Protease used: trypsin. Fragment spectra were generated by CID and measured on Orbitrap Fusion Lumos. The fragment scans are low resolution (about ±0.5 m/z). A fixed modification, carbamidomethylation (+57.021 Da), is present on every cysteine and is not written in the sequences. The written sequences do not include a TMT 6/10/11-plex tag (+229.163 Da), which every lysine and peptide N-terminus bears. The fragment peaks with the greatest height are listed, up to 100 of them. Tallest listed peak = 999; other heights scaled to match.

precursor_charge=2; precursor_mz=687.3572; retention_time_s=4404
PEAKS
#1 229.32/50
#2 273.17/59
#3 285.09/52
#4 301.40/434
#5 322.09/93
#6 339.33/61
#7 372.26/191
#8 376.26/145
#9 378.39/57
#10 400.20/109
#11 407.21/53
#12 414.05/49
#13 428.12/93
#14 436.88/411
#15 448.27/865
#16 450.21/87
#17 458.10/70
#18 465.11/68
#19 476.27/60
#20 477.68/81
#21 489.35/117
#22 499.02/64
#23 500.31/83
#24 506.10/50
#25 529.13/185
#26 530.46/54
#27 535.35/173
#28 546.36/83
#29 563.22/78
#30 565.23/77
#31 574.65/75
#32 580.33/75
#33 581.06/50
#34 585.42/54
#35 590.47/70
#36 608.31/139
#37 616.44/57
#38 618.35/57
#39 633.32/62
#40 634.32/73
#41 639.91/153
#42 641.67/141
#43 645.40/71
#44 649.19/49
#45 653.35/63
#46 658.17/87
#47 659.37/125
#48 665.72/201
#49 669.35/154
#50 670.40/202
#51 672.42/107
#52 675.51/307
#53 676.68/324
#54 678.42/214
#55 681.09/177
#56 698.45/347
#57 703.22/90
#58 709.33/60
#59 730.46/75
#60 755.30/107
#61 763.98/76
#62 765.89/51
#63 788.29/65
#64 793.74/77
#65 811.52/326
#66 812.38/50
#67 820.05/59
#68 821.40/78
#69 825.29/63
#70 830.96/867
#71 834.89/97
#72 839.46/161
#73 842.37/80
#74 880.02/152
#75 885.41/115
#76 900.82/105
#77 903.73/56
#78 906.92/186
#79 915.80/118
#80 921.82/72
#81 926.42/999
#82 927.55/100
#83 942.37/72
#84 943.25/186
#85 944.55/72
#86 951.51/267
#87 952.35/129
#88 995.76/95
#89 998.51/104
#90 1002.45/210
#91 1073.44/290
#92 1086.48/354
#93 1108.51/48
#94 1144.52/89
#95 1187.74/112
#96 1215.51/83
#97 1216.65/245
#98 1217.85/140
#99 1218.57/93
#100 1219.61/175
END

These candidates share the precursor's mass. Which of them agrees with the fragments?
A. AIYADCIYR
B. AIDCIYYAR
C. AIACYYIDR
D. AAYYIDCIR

Pick D, AAYYIDCIR. Tally of matched b and y ions: 3 for A, 4 for B, 4 for C and 13 for D.

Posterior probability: 99%
Ions assigned: b1 (301.40), b2 (372.26), y3 (448.27), b3 (535.35), y4-NH3 (546.36), y4 (563.22), y5-NH3 (659.37), y5 (676.68), prec-H2O 2+ (678.42), b4 (698.45), b5 (811.52), b5 isotope (812.38), y6-H2O (821.40), y6 (839.46), b6 (926.42), b6 isotope (927.55), y7 (1002.45), y8 (1073.44), b7 (1086.48)